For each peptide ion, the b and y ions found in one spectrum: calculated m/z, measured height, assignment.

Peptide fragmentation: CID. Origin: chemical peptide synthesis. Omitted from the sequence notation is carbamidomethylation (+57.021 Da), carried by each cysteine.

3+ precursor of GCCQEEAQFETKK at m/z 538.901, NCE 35
188.631:1 (y3++);
218.059:39 (b2);
275.208:1 (y2);
326.687:3 (y5++);
376.255:6 (y3);
378.090:8 (b3);
390.716:2 (y6++);
426.235:21 (y7++);
490.756:12 (y8++);
505.298:6 (y4);
506.149:6 (b4);
555.277:24 (y9++);
619.307:45 (y10++);
635.191:7 (b5);
652.366:17 (y5);
699.322:999 (y11++);
734.795:1 (b12++);
764.234:8 (b6);
779.337:1 (y12++);
780.425:6 (y6);
835.271:3 (b7);
851.462:5 (y7);
963.329:3 (b8);
980.505:2 (y8);
1109.547:3 (y9);
1110.398:2 (b9);
1237.606:1 (y10);
1239.441:1 (b10);
1340.488:1 (b11)

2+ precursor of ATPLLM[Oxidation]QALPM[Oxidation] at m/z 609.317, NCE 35
263.106:999 (y2);
270.145:15 (b3);
376.190:130 (y3);
383.229:49 (b4);
447.227:47 (y4);
496.313:202 (b5);
575.286:549 (y5);
643.348:479 (b6);
722.321:244 (y6);
771.407:38 (b7);
835.405:86 (y7);
842.444:141 (b8);
948.489:11 (y8);
955.528:984 (b9);
1045.542:10 (y9);
1052.581:45 (b10)

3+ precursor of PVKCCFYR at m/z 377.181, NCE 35
163.115:1 (b3++);
175.119:26 (y1);
197.128:47 (b2);
243.129:27 (y3++);
243.131:27 (b4++);
323.144:28 (y4++);
323.146:28 (b5++);
325.223:35 (b3);
338.182:170 (y2);
396.680:17 (b6++);
403.160:33 (y5++);
467.207:545 (y6++);
478.212:8 (b7++);
485.251:133 (y3);
485.254:133 (b4);
516.741:999 (y7++);
645.281:62 (y4);
645.285:62 (b5);
792.353:1 (b6);
805.312:175 (y5);
933.407:2 (y6);
955.416:1 (b7)

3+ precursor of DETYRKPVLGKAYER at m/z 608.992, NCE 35
175.119:40 (y1);
234.116:2 (y3++);
245.077:124 (b2);
304.162:21 (y2);
333.148:3 (b5++);
333.682:48 (y5++);
346.124:52 (b3);
362.193:69 (y6++);
397.196:9 (b6++);
418.735:186 (y7++);
445.722:26 (b7++);
467.225:244 (y3);
468.269:52 (y8++);
495.256:89 (b8++);
516.795:152 (y9++);
538.262:927 (y4);
551.798:115 (b9++);
580.309:41 (b10++);
580.843:70 (y10++);
644.356:562 (b11++);
658.893:90 (y11++);
665.289:85 (b5);
666.357:245 (y5);
679.875:54 (b12++);
723.378:999 (y6);
740.425:241 (y12++);
761.407:56 (b13++);
790.949:634 (y13++);
793.384:215 (b6);
825.928:409 (b14++);
836.462:469 (y7);
855.470:9 (y14++);
890.437:12 (b7);
935.531:54 (y8);
989.505:138 (b8);
1032.584:52 (y9);
1102.589:68 (b9);
1159.611:37 (b10);
1160.679:32 (y10);
1287.706:2 (b11);
1358.743:1 (b12);
1521.806:1 (b13)